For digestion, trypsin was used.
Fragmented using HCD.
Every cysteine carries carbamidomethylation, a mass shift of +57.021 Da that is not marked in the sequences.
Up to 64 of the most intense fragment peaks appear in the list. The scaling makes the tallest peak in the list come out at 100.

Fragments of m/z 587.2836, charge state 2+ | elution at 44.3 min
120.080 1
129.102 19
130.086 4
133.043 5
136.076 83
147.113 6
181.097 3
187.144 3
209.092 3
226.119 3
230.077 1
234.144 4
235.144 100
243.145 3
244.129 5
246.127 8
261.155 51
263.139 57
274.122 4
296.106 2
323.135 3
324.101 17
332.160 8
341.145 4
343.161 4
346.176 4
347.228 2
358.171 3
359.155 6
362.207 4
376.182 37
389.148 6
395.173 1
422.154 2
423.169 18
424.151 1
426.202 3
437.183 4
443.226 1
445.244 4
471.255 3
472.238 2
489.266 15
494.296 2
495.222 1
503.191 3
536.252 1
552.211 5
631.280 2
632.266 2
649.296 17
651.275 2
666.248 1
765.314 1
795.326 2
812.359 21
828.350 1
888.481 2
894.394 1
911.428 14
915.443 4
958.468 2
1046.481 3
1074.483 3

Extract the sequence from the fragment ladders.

Charge 2+ and m/z 587.2836 put the neutral mass of the precursor at 1172.553 Da.

Take water plus a proton (19.018) as the start and read the y series from the C-terminus:
y1 147.113: +128.095 = K
y2 261.155: +114.042 = N
y3 376.182: +115.027 = possibly D
y4 489.266: +113.084 = L/I
y5 649.296: +160.030 = C(+57.02)
y6 812.359: +163.063 = Y
y7 911.428: +99.069 = V
y8 1074.483: +163.055 = Y
From: last y ion; to: whole peptide (MH+); difference: 99.08 = V

In the b series, reading runs from the N-terminus and begins at a proton (1.007):
b2 263.139: +262.132 = a gap that fits V + Y (order open)
b3 362.207: +99.068 = V

Combined: VYVYCL<gap 115.027>NK. These steps give only the mass of each gap. L is written for L/I.

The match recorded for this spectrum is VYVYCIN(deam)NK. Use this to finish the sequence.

115.027 Da is N(deam), whose residues add up to 115.027.
The whole peptide comes to 1172.554 Da, against 1172.553 measured.

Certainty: high, 99%
Identified fragments: 129.102: y1-H2O+ | 130.086: y1-NH3+ | 133.043: immonium C(cam) | 136.076: immonium Y | 147.113: y1+ | 230.077: int N(deam)N | 235.144: a2+ | 243.145: y2-H2O+ | 244.129: y2-NH3+ | 246.127: int CI-CO | 261.155: y2+ | 263.139: b2+ | 274.122: int CI | 296.106: int YC-CO | 324.101: int YC | 343.161: int IN(deam)N | 358.171: y3-H2O+ | 359.155: y3-NH3+ | 362.207: b3+ | 376.182: y3+ | 389.148: int CIN(deam) | 423.169: int VYC | 426.202: int YVY | 437.183: int YCI | 471.255: y4-H2O+ | 472.238: y4-NH3+ | 489.266: y4+ | 503.191: int CIN(deam)N | 536.252: int VYCI | 552.211: int YCIN(deam) | 632.266: y5-NH3+ | 649.296: y5+ | 795.326: y6-NH3+ | 812.359: y6+ | 894.394: y7-NH3+ | 911.428: y7+ | 1074.483: y8+